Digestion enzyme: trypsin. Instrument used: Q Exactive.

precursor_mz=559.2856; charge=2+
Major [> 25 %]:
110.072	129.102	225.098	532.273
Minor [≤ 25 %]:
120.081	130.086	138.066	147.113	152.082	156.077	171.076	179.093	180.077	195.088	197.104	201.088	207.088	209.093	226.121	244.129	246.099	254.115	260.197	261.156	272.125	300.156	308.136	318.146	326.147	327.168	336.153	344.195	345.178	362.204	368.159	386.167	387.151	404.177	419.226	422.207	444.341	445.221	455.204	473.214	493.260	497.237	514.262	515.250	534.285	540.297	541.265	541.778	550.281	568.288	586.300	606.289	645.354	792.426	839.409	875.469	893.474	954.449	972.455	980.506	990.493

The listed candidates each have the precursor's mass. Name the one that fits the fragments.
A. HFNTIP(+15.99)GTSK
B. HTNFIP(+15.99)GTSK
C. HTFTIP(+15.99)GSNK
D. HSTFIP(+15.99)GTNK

Chosen: D (HSTFIP(+15.99)GTNK). A count of matched b and y ions gives 2 for A, 2 for B, 3 for C and 13 for D.

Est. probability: 0.90
What each peak is: 110.072 [immonium H]; 532.273 [y5]; 225.098 [b2]; 129.102 [y1-H2O]; 147.113 [y1]; 207.088 [b2-H2O]; 586.300 [b5]; 550.281 [prec-H2O^2]; 980.506 [y9]; 261.156 [y2]; 893.474 [y8]; 514.262 [y5-H2O]; 473.214 [b4]; 130.086 [y1-NH3]; 568.288 [b5-H2O]; 515.250 [y5-NH3]; 197.104 [a2]; 244.129 [y2-NH3]; 386.167 [internal P(+15.99)GTN]; 645.354 [y6]; 272.125 [internal P(+15.99)GT]; 308.136 [b3-H2O]; 455.204 [b4-H2O]; 792.426 [y7]; 318.146 [internal STF-H2O]; 362.204 [y3]; 875.469 [y8-H2O]; 336.153 [internal STF]; 254.115 [internal P(+15.99)GT-H2O]; 445.221 [a4]; 419.226 [y4]; 171.076 [internal P(+15.99)G]; 839.409 [b8-H2O]; 120.081 [immonium F]; 326.147 [b3]; 345.178 [y3-NH3]; 344.195 [y3-H2O]